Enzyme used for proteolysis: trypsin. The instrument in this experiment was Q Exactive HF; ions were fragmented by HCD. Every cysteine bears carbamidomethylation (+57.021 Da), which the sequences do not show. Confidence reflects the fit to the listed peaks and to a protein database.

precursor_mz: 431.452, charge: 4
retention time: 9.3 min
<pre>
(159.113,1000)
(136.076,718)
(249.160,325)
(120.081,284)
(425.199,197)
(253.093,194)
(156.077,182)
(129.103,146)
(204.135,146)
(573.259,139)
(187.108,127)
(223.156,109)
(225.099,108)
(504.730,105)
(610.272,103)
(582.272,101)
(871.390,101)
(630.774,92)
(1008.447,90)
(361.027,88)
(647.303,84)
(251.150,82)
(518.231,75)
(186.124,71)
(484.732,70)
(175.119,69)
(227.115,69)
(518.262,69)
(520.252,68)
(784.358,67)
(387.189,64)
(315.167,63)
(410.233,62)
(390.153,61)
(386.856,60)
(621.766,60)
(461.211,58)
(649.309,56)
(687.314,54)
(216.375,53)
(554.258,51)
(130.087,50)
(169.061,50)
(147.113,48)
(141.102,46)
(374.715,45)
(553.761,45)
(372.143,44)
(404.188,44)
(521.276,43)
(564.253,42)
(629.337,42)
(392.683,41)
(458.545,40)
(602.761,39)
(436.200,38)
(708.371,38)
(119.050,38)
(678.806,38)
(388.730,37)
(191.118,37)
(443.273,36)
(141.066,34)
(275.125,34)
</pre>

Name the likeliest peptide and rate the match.
#1 SVYIDHHSHEGQEGK (99%)

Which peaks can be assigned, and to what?
129.103 y1-H2O, 130.087 y1-NH3, 136.076 immonium Y, 147.113 y1, 159.113 a2, 186.124 y2-H2O, 187.108 b2, 204.135 y2, 225.099 internal HS, 253.093 internal DH, 275.125 internal HH, 315.167 y3-H2O, 390.153 internal DHH, 392.683 y7++, 436.200 y8++, 458.545 y12+++, 461.211 b8-H2O++, 504.730 y9++, 518.262 y5, 564.253 y10-H2O++, 573.259 y10++, 621.766 y11-H2O++, 630.774 y11++, 647.303 y6, 678.806 y12-NH3++, 687.314 y12++, 784.358 y7, 871.390 y8, 1008.447 y9

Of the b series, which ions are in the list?
b2.